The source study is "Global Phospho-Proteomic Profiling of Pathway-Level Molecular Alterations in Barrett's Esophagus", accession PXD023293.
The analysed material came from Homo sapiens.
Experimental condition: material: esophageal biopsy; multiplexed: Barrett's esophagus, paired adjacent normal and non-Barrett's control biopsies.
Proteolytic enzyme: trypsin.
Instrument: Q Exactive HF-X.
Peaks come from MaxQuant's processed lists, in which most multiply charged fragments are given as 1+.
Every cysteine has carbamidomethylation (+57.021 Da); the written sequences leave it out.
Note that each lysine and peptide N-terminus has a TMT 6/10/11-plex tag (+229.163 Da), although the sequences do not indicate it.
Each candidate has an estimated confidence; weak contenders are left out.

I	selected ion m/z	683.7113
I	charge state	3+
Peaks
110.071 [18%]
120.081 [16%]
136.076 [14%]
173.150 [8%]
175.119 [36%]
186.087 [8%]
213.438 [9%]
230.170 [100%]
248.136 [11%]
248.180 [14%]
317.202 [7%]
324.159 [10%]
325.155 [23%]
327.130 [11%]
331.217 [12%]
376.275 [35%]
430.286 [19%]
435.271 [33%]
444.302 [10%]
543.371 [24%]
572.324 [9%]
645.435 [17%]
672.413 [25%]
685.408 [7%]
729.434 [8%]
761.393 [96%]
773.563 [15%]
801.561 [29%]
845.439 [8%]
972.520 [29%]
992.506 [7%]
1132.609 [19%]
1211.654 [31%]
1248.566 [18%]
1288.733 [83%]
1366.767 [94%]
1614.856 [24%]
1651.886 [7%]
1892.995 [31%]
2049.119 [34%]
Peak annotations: Imm-F at 120.08; y1 at 175.12; intact tag at 230.17; y5-NH3++ at 324.16; int(DPN) at 327.13; b1 at 331.22; y3 at 435.27; b2 at 444.30; y6 at 761.39; a3 at 773.56; b3 at 801.56; y11 at 1248.57; b8 at 1288.73; b11 at 1614.86; precursor at 2049.12
Putative peptide: TLKPGSMDPNDFLR (0.90)
Molecular formula: C85[13C]8H151N21[15N]2O26S; Precursor error: -0.5 ppm; Share of listed intensity explained: 52%; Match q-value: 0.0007; Protein: Tyrosine-protein kinase FRK (FRK, P42685); Location: 263-276; Species: Homo sapiens; Stretches of unproven order: P4-D8, P9-D11, F12-L13